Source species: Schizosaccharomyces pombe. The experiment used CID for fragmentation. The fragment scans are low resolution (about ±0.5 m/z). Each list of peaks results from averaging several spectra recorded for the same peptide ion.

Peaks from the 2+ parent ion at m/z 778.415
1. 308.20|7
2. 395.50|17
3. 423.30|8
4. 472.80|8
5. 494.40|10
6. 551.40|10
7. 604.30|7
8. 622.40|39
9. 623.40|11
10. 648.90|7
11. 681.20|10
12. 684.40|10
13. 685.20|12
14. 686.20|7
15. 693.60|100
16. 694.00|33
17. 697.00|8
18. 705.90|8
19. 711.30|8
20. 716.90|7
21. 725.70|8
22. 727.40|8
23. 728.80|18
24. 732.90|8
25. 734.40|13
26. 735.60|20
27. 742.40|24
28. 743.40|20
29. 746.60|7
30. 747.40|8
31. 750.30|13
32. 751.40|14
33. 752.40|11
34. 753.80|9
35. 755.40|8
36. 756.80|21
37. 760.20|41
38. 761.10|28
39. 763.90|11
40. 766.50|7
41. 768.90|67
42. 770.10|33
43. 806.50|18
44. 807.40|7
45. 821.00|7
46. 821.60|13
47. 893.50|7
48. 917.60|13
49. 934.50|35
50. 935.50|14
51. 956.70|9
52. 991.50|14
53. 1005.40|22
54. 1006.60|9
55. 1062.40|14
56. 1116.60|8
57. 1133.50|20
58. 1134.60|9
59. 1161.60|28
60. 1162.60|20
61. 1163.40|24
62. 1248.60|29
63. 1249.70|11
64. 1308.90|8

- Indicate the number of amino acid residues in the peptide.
  15 residues in total.

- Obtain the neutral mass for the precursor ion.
  1554.815 Da, calculated as (m/z − 1.00728) × 2.

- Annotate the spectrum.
  494.40 y4; 622.40 y6; 735.60 y7; 806.50 y8; 934.50 y9; 1005.40 y10; 1133.50 y11; 1248.60 y12; 693.60 y13++; 728.80 y14++; 308.20 b3; 423.30 b4; 551.40 b5; 750.30 b7; 991.50 b10; 1062.40 b11; 1161.60 b12; 1116.60 y11-NH3; 917.60 y9-NH3 or b9-NH3; 623.40 y6 isotope; 807.40 y8 isotope; 935.50 y9 isotope; 1006.60 y10 isotope; 1134.60 y11 isotope; 1162.60 b12 isotope; 1249.70 y12 isotope

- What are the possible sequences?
  VAHDQAQALGAVFTK (confident)